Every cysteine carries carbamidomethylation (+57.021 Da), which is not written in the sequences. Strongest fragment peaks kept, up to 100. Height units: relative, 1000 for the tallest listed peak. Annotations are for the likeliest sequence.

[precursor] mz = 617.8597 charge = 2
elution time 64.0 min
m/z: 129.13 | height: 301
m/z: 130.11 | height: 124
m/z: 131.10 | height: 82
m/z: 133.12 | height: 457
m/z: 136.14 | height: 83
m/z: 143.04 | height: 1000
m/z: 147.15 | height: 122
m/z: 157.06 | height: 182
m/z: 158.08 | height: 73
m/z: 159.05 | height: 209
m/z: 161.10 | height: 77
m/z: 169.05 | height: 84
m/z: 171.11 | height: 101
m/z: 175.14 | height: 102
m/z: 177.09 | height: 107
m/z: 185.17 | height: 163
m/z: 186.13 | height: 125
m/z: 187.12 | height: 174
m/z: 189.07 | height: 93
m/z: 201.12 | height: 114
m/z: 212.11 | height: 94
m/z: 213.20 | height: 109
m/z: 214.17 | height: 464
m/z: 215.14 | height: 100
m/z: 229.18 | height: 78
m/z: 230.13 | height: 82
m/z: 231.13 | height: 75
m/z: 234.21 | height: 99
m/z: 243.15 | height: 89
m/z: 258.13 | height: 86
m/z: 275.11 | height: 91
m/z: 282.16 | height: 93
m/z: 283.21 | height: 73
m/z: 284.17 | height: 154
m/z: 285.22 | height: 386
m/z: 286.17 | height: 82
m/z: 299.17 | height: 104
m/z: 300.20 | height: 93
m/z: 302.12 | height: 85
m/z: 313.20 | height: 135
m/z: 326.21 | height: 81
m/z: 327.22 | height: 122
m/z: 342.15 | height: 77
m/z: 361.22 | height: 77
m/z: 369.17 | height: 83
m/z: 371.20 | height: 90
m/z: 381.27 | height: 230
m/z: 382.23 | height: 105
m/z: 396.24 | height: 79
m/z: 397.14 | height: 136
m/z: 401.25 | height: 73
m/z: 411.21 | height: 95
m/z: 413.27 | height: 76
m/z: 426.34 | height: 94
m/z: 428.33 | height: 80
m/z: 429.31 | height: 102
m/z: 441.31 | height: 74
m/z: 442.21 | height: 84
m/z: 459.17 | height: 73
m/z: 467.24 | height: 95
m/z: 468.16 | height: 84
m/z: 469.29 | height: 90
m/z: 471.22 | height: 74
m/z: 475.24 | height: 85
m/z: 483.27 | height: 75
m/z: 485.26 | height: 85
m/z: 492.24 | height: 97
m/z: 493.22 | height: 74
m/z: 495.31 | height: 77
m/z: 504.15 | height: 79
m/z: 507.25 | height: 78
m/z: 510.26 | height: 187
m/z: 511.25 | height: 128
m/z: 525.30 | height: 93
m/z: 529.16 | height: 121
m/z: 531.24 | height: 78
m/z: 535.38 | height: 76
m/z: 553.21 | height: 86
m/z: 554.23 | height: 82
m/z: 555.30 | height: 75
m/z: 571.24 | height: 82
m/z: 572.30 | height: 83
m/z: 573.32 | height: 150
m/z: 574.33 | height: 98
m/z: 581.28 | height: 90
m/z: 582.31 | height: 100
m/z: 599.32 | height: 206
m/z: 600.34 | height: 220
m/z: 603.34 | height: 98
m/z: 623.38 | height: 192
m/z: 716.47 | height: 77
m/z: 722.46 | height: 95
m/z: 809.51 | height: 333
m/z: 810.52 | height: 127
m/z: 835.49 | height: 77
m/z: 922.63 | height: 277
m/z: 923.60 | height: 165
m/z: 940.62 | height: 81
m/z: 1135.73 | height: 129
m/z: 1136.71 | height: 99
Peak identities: {"129.13": "a2", "147.15": "y1", "157.06": "b2", "214.17": "b3", "234.21": "y2", "285.22": "a4", "313.20": "b4", "381.27": "y3", "396.24": "y7-H2O^2", "426.34": "b5", "495.31": "b6-H2O", "510.26": "y4", "623.38": "y5", "722.46": "y6", "809.51": "y7", "810.52": "y7 13C", "922.63": "y8", "923.60": "y8 13C", "1135.73": "y11", "1136.71": "y11 13C"}
Likeliest peptide: VGGVLSVLEFSK
Estimated confidence: 99%
Other candidates: nothing close
Modified residues: none | Molecular formula: C57H95N13O17 | Calculated monoisotopic mass: 1233.6969 Da | Precursor mass error: +6.4 ppm | Cleavages seen: 11 of 11 | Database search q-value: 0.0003 | From protein: 2-methoxy-6-polyprenyl-1,4-benzoquinol methylase, mitochondrial (Tb11.01.2280, Q383M8) | Organism: Trypanosoma brucei | Precursor neutral mass: 1233.705 Da

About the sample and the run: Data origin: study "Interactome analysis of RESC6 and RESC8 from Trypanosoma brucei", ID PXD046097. The sample derives from Trypanosoma brucei. Conditions of this sample: strain: procyclic form 29-13; material: mitochondrial extract; extract: streptavidin pulldown of biotinylated proteins; genotype: RESC8-TurboID, RESC14 RNAi. Proteolytic enzyme: trypsin. Acquisition: HCD on Orbitrap Fusion Lumos. Fragment m/z values are accurate only to about 0.5.